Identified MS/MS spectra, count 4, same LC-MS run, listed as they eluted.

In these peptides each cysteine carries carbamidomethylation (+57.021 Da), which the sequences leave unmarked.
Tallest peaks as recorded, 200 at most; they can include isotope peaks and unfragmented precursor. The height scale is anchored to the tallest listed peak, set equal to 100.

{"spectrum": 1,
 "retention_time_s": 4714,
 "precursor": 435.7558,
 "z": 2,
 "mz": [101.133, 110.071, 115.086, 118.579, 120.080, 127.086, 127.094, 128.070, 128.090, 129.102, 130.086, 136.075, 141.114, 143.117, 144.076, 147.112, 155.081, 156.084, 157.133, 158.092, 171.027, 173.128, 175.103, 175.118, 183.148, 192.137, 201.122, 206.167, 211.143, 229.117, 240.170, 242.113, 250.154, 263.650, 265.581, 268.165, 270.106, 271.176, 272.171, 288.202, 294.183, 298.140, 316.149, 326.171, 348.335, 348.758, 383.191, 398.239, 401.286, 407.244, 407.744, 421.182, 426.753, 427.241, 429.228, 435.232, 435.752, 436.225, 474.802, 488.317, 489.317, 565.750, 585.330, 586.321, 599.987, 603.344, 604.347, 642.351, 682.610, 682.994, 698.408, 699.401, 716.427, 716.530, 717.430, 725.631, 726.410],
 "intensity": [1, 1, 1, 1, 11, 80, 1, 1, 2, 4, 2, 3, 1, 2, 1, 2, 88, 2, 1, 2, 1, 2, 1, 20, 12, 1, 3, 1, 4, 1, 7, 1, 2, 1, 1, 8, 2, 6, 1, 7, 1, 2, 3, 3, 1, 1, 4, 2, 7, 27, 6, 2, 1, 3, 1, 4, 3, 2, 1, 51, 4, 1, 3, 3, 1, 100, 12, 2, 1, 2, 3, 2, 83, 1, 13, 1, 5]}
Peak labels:
  175.118 y1+ +R
  288.202 y2+ +L
  401.286 y3+ +L
  488.317 y4+ +S
  603.344 y5+ +D
  716.427 y6+ +L
  407.244 y7++ +P
  155.081 b2+ +GP
  268.165 b3+ +L
  383.191 b4+ +D
  158.092 y1-NH3+
  271.176 y2-NH3+
  585.330 y5-H2O+
  586.321 y5-NH3+
  699.401 y6-NH3+
  398.239 y7-H2O++
  250.154 b3-H2O+
  127.086 a2+
  240.170 a3+
  426.753 precursor-H2O++
  427.241 precursor-NH3++
  435.752 precursor++
  173.128 internal-SL-CO
  183.148 internal-PL-CO
  201.122 internal-SL
  211.143 internal-PL
  229.117 internal-LD
  298.140 internal-LDS-H2O
  316.149 internal-LDS
  326.171 internal-PLD
  128.090 a2+ isotope
  156.084 b2+ isotope
  407.744 y7++ isotope
  489.317 y4+ isotope
  604.347 y5+ isotope
  717.430 y6+ isotope
Candidate: GPLDSLLR [0.99]
Share of listed intensity explained: 88%; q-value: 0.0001

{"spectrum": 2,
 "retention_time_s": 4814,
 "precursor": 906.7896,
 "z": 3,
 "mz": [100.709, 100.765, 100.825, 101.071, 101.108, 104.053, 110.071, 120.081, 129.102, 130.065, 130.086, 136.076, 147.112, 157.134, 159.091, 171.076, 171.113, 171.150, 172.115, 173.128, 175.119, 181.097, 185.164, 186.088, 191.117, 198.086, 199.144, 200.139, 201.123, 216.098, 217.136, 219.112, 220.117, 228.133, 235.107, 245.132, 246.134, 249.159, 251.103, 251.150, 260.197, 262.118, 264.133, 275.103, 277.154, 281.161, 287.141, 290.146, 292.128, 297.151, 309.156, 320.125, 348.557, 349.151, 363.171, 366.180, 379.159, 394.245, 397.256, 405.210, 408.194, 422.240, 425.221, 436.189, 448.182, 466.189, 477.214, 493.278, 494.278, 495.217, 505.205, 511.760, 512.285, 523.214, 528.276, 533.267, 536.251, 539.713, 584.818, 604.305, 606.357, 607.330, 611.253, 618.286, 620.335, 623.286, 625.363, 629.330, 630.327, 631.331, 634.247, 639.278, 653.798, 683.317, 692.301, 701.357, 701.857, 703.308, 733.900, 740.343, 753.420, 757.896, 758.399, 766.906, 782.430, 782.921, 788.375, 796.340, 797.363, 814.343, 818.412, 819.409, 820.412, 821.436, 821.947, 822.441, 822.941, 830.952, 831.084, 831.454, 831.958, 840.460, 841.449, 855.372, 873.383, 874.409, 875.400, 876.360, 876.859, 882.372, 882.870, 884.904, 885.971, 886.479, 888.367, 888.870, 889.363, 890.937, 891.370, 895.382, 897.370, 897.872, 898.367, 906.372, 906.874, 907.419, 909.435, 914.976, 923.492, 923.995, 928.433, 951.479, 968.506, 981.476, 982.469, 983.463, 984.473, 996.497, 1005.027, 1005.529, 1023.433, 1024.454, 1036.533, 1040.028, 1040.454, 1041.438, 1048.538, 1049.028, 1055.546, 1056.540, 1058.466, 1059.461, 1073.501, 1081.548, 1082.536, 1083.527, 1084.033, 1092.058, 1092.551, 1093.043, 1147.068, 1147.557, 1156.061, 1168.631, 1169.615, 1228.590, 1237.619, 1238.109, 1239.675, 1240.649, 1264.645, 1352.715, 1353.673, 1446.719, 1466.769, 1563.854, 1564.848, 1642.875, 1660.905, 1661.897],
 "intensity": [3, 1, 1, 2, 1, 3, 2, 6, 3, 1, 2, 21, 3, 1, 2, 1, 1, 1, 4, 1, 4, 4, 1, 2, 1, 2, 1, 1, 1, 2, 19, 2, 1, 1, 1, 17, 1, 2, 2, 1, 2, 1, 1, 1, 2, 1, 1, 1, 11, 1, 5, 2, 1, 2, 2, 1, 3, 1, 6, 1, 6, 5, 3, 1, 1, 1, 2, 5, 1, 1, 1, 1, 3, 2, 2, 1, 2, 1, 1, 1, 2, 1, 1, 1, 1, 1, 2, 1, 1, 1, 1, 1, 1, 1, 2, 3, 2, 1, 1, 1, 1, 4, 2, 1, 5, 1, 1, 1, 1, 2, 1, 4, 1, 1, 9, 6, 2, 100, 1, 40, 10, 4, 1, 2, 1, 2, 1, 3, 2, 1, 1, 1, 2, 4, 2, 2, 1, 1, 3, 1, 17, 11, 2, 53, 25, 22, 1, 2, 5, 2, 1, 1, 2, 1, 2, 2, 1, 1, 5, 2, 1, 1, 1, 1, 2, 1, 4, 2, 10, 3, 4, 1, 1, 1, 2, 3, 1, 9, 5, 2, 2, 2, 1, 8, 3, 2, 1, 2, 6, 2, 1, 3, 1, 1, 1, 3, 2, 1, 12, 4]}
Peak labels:
  147.112 y1+ +K
  260.197 y2+ +L
  397.256 y3+ +H
  512.285 y4+ +D
  625.363 y5+ +I
  753.420 y6+ +Q
  840.460 y7+ +S
  968.506 y8+ +Q
  1055.546 y9+ +S
  528.276 y9++
  1168.631 y10+ +L
  584.818 y10++
  1239.675 y11+ +A
  620.335 y11++
  733.900 y13++ +NL
  1563.854 y14+ +P
  782.430 y14++
  1660.905 y15+ +P
  830.952 y15++
  923.492 y17++ +GQ
  1005.027 y18++ +Y
  1048.538 y19++ +S
  1092.058 y20++ +S
  1237.619 y22++ +YQ
  245.132 b2+ +ML
  408.194 b3+ +Y
  536.251 b4+ +Q
  623.286 b5+ +S
  873.383 b7+ +SY
  1058.466 b9+ +GQ
  129.102 y1-H2O+
  130.086 y1-NH3+
  951.479 y8-NH3+
  1642.875 y15-H2O+
  821.947 y15-H2O++
  885.971 y16-H2O++
  886.479 y16-NH3++
  914.976 y17-NH3++
  996.497 y18-NH3++
  1040.028 y19-NH3++
  1083.527 y20-NH3++
  1147.068 y21-H2O++
  692.301 b6-H2O+
  855.372 b7-H2O+
  1040.454 b9-H2O+
  1041.438 b9-NH3+
  217.136 a2+
  173.128 internal-LS-CO
  186.088 internal-GQ
  198.086 internal-QS-H2O
  200.139 internal-NL-CO
  201.123 internal-LS
  216.098 internal-QS
  228.133 internal-NL
  249.159 internal-LY-CO
  251.103 internal-SY
  251.150 internal-HL
  264.133 internal-YQ-CO
  277.154 internal-LY
  292.128 internal-YQ
  309.156 internal-PPN
  349.151 internal-YGQ
  366.180 internal-IDH
  379.159 internal-YQS
  405.210 internal-LYQ
  422.240 internal-PPNL
  493.278 internal-PPNLA
  606.357 internal-PPNLAL
  101.071 immonium Q
  101.108 immonium K
  104.053 immonium M
  110.071 immonium H
  136.076 immonium Y
  246.134 b2+ isotope
  494.278 internal-PPNLA isotope
  831.454 y15++ isotope
  831.958 y15++ 2nd isotope
  923.995 y17++ isotope
  1005.529 y18++ isotope
  1056.540 y9+ isotope
  1059.461 b9+ isotope
  1084.033 y20-NH3++ isotope
  1092.551 y20++ isotope
  1093.043 y20++ 2nd isotope
  1564.848 y14+ isotope
  1661.897 y15+ isotope
Candidate: MLYQSSYGQPPNLALSQSQIDHLK [0.99]
Share of listed intensity explained: 59%; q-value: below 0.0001

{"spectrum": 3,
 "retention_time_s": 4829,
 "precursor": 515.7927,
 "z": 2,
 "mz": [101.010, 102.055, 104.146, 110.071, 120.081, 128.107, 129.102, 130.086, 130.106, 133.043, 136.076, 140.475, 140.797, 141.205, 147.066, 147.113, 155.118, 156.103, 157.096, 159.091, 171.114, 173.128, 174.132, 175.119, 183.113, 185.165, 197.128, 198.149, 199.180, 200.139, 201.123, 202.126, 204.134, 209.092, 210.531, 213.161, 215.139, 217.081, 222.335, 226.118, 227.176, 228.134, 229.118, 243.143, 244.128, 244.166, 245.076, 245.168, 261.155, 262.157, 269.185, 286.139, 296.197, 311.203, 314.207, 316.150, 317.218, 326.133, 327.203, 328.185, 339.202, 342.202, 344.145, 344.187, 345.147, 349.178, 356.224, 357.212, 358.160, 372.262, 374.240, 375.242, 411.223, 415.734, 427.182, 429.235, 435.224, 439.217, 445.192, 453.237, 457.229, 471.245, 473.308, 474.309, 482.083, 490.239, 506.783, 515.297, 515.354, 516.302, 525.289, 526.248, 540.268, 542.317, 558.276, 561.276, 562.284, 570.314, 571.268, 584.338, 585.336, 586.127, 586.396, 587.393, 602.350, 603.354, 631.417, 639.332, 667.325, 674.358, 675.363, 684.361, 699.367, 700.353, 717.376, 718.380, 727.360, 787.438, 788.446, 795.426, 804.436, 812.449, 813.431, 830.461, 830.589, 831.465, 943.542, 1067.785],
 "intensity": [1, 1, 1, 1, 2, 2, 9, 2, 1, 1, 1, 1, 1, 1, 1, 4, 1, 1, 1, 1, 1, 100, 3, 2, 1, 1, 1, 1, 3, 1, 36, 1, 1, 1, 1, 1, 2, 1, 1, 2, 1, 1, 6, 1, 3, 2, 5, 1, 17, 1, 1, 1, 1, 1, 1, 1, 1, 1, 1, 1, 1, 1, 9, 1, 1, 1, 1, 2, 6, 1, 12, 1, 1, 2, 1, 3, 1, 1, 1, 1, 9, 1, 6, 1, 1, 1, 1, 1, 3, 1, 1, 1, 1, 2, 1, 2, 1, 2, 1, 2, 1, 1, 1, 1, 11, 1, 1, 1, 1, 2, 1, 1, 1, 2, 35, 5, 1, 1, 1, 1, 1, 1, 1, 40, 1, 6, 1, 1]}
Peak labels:
  147.113 y1+ +K
  261.155 y2+ +N
  374.240 y3+ +L
  473.308 y4+ +V
  602.350 y5+ +E
  717.376 y6+ +D
  830.461 y7+ +I
  415.734 y7++
  943.542 y8+ +L
  201.123 b2+ +SL
  314.207 b3+ +I
  429.235 b4+ +D
  558.276 b5+ +E
  129.102 y1-H2O+
  130.086 y1-NH3+
  243.143 y2-H2O+
  244.128 y2-NH3+
  357.212 y3-NH3+
  584.338 y5-H2O+
  699.367 y6-H2O+
  700.353 y6-NH3+
  812.449 y7-H2O+
  813.431 y7-NH3+
  183.113 b2-H2O+
  296.197 b3-H2O+
  411.223 b4-H2O+
  540.268 b5-H2O+
  639.332 b6-H2O+
  173.128 a2+
  506.783 precursor-H2O++
  185.165 internal-VL-CO
  199.180 internal-LI-CO
  200.139 internal-LN-CO
  213.161 internal-VL
  217.081 internal-DE-CO
  227.176 internal-LI
  228.134 internal-LN
  229.118 internal-ID
  245.076 internal-DE
  326.133 internal-DEV-H2O
  327.203 internal-VLN
  342.202 internal-LID
  344.145 internal-DEV
  358.160 internal-IDE
  457.229 internal-IDEV
  471.245 internal-LIDE
  102.055 immonium E
  130.106 y1-H2O+ isotope
  174.132 a2+ isotope
  202.126 b2+ isotope
  262.157 y2+ isotope
  345.147 internal-DEV isotope
  375.242 y3+ isotope
  474.309 y4+ isotope
  585.336 y5-H2O+ isotope
  603.354 y5+ isotope
  718.380 y6+ isotope
  831.465 y7+ isotope
Candidate: SLIDEVLNK [0.99]
Share of listed intensity explained: 87%; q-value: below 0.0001; From protein: Probable voltage-gated potassium channel subunit beta (AXG93_4102s1030, A0A176VXZ8)

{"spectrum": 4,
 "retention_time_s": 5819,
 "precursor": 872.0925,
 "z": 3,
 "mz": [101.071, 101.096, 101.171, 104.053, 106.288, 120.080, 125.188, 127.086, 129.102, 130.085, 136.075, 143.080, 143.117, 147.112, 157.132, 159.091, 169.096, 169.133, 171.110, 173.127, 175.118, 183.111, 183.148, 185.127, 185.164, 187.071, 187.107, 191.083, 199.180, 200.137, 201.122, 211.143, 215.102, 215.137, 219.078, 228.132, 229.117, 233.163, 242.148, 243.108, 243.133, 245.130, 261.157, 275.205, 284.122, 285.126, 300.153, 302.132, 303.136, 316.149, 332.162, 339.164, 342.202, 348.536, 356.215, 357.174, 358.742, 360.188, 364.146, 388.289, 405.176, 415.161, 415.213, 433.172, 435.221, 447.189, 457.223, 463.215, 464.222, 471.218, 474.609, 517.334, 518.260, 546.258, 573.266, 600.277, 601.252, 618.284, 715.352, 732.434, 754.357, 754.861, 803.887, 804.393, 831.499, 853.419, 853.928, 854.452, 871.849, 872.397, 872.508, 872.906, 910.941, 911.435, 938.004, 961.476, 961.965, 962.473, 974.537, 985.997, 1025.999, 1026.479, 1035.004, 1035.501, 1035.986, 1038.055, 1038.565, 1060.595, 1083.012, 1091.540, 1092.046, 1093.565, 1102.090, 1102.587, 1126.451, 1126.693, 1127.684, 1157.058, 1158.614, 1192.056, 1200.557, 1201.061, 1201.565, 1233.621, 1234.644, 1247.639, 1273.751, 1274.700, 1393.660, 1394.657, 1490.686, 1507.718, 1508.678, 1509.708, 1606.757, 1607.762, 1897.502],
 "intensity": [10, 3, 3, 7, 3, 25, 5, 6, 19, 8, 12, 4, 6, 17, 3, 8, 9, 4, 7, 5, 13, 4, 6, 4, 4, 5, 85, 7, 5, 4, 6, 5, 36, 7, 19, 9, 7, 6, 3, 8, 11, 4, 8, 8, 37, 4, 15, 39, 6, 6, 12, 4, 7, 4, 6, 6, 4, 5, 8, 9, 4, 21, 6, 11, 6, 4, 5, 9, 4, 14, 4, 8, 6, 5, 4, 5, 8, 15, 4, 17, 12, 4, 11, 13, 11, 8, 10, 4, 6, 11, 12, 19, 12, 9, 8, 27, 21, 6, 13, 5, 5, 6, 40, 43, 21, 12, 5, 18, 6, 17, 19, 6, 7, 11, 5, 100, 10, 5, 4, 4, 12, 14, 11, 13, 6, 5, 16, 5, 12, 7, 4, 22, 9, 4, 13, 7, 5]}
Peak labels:
  147.112 y1+ +K
  275.205 y2+ +K
  388.289 y3+ +L
  517.334 y4+ +E
  974.537 y8+
  1102.587 y9+ +Q
  1233.621 y10+ +M
  1393.660 y11+ +C
  1507.718 y12+ +N
  754.357 y12++
  1606.757 y13+ +V
  803.887 y13++
  853.419 y14++ +V
  910.941 y15++ +D
  961.476 y16++ +T
  1035.004 y17++ +F
  1091.540 y18++ +L
  1157.058 y19++ +M
  1200.557 y20++ +S
  215.102 b2+ +DV
  302.132 b3+ +S
  433.172 b4+ +M
  546.258 b5+ +L
  129.102 y1-H2O+
  130.085 y1-NH3+
  1490.686 y12-NH3+
  1025.999 y17-H2O++
  1026.479 y17-NH3++
  1083.012 y18-NH3++
  1192.056 y20-NH3++
  284.122 b3-H2O+
  415.161 b4-H2O+
  187.107 a2+
  405.176 a4+
  518.260 a5+
  191.083 internal-SM-CO
  200.137 internal-NL-CO
  215.137 internal-LE-CO
  219.078 internal-SM
  228.132 internal-NL
  233.163 internal-LF-CO
  243.133 internal-LE
  245.130 internal-ML
  261.157 internal-LF
  316.149 internal-TDV
  332.162 internal-SML
  339.164 internal-ENL-H2O
  356.215 internal-LEL
  357.174 internal-ENL
  364.146 internal-FTD
  415.213 internal-TDVV
  463.215 internal-FTDV
  101.071 immonium Q
  104.053 immonium M
  120.080 immonium F
  285.126 b3-H2O+ isotope
  303.136 b3+ isotope
  464.222 internal-FTDV isotope
  754.861 y12++ isotope
  804.393 y13++ isotope
  853.928 y14++ isotope
  911.435 y15++ isotope
  1035.501 y17++ isotope
  1092.046 y18++ isotope
  1201.061 y20++ isotope
  1201.565 y20++ 2nd isotope
  1394.657 y11+ isotope
  1607.762 y13+ isotope
Candidate: DVSMLFTDVVNCMQTENLELKK [0.99]
Share of listed intensity explained: 60%; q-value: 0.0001; From protein: Beta-adaptin-like protein (AXG93_1200s1350, A0A176WKW5)

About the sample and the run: Source species: Marchantia polymorpha. Recorded for this sample: run type: fraction series; material: thallus with rhizoids; pooled conditions: Tak-1, Tak-2, Mpfer-1, Mpmri-1; extract: strong cation exchange fractionation; fraction: SCX fraction 8. The proteins underwent trypsin digestion. Spectra were recorded on Q Exactive Plus using HCD fragmentation.